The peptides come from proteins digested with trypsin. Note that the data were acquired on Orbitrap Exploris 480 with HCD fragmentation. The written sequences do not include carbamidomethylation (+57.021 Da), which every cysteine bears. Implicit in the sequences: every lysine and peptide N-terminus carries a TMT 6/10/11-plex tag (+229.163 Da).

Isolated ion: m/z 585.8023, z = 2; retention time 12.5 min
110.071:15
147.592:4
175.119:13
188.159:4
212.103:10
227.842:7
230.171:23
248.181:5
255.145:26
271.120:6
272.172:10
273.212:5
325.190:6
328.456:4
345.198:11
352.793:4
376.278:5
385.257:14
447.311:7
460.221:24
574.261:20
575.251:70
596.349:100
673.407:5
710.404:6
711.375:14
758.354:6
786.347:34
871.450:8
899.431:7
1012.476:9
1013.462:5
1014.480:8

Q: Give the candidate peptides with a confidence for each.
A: DDN(deam)PNLPR (0.98)

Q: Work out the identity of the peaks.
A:
y1: 175.119
int. PN: 212.103
tag ion: 230.171
y2-NH3: 255.145
y2: 272.172
int. PNL: 325.190
b1: 345.198
y3: 385.257
b2: 460.221
b3: 575.251
y5: 596.349
y6: 711.375
a5: 758.354
b5: 786.347
b6: 899.431

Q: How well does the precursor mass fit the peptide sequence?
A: With a calculated m/z of 585.8013, the error comes to +1.8 ppm.

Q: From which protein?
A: Albumin (ALB, P02768), residues 131 to 138.